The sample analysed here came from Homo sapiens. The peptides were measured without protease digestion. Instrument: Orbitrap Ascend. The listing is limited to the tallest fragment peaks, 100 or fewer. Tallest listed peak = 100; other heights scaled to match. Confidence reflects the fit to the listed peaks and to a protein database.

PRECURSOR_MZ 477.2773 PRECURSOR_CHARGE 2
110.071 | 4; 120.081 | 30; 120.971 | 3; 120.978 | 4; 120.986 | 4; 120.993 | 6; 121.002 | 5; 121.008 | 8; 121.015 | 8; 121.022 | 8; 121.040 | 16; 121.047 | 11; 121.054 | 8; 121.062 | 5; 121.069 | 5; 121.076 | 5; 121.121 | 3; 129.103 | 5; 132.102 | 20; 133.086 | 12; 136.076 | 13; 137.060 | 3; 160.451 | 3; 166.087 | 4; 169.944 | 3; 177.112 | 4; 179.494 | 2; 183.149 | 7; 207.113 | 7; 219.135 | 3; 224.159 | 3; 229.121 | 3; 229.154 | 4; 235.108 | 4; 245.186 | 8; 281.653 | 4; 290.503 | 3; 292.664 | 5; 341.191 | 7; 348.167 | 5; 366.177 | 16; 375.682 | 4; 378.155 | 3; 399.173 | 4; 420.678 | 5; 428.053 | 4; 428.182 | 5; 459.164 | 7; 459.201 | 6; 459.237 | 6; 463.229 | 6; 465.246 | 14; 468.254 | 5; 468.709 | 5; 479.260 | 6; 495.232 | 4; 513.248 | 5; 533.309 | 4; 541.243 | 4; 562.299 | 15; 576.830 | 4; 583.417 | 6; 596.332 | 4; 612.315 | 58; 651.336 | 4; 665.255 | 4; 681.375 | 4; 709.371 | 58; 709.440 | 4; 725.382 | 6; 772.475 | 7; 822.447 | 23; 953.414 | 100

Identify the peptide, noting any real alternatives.
VEHVFPLL, 99%

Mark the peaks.
y1: 132.10
y2: 245.19
b2: 229.12
b3: 366.18
b4: 465.25
b5: 612.32
b6: 709.37
b7: 822.45
b3-H2O: 348.17
a6: 681.38
EHVF internal: 513.25
immonium H: 110.07
immonium F: 120.08

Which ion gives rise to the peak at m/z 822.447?
m/z 822.447 is b7: the first 7 residues (VEHVFPL), charge 1+.